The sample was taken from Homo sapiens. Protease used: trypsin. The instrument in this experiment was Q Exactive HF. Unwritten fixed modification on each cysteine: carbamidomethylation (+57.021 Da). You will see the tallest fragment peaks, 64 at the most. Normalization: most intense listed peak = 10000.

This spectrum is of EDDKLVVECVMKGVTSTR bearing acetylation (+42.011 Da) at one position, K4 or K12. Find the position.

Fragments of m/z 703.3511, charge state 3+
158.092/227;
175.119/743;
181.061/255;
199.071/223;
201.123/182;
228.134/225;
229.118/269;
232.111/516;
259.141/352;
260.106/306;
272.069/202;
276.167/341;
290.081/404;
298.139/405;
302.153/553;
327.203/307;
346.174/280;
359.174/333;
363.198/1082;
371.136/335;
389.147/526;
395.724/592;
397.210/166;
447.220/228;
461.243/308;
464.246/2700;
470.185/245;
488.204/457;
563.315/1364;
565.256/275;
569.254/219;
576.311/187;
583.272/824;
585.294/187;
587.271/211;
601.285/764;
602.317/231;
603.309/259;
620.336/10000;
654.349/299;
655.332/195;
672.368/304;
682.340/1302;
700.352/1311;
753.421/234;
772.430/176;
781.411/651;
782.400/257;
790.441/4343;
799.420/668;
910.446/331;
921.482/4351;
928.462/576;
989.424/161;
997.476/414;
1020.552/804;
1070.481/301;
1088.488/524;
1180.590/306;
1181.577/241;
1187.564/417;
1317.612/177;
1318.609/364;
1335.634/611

Position of the modification: K12. Written out: EDDKLVVECVMK(+42.01)GVTSTR. The signal assigned to b6 at 700.352, y7 at 790.441 and y8 at 921.482 is compatible with K12 and not with K4.

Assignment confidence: high
Matched peaks: y1-NH3 158.092, y1 175.119, VT internal 201.123, K(+42.01)G internal 228.134, VE internal 229.118, CV-CO internal 232.111, y2-NH3 259.141, CV internal 260.106, EC-H2O internal 272.069, y2 276.167, EC internal 290.081, MK(+42.01) internal 302.153, K(+42.01)GV internal 327.203, y3-NH3 346.174, MK(+42.01)G internal 359.174, y3 363.198, VEC-H2O internal 371.136, VEC internal 389.147, y7++ 395.724, y4-NH3 447.220, y8++ 461.243, y4 464.246, b4-H2O 470.185, b4 488.204, y5 563.315, b5-H2O 583.272, b5 601.285, y6-NH3 603.309, y6 620.336, b6-H2O 682.340, b6 700.352, y7-H2O 772.430, b7-H2O 781.411, b7-NH3 782.400, y7 790.441, b7 799.420, b8-H2O 910.446, y8 921.482, b8 928.462, y9 1020.552, b9-H2O 1070.481, b9 1088.488, y10 1180.590, b10 1187.564, b11 1318.609